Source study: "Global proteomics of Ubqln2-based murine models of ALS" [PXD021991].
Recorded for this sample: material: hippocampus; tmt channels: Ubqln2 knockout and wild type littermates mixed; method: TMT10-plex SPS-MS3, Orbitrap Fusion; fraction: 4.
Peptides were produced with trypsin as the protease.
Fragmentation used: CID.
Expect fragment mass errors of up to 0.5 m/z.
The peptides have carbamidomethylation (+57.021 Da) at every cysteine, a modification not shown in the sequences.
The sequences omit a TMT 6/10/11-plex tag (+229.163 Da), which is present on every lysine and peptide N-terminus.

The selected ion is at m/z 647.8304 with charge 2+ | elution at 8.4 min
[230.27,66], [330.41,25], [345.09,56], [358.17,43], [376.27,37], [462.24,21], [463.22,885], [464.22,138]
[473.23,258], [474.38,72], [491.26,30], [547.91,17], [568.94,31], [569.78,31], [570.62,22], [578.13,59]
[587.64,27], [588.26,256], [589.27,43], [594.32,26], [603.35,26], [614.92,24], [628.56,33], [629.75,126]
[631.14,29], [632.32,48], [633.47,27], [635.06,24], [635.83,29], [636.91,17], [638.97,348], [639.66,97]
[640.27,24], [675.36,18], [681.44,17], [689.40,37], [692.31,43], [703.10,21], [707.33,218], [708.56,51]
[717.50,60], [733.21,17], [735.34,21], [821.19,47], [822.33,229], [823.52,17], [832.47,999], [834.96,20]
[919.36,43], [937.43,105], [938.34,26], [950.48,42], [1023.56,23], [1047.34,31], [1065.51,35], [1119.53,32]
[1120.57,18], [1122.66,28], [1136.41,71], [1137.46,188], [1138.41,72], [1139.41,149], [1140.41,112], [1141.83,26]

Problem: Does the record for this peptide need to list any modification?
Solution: No, there is none to report.

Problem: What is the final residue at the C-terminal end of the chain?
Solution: K, that is, lysine.

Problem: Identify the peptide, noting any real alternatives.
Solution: QDDEDSK
Estimated confidence: 0.90
Other possibilities: DEENDSK 0.10

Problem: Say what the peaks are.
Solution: b1 = 358.17 | y1 = 376.27 | y2 = 463.22 | y2 isotope = 464.22 | b2 = 473.23 | b2 isotope = 474.38 | b3 = 588.26 | b3 isotope = 589.27 | precursor-H2O²⁺ = 638.97 | precursor-NH3²⁺ = 639.66 | y4 = 707.33 | y5 = 822.33 | y5 isotope = 823.52 | b5 = 832.47 | y6 = 937.43 | y6 isotope = 938.34

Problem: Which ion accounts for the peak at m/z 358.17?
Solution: That peak, m/z 358.17, is b1: the first residue (Q), charge 1+.

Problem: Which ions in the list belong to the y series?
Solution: y1, y2, y4, y5 and y6.

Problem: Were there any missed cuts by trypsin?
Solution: Missed cleavages: none.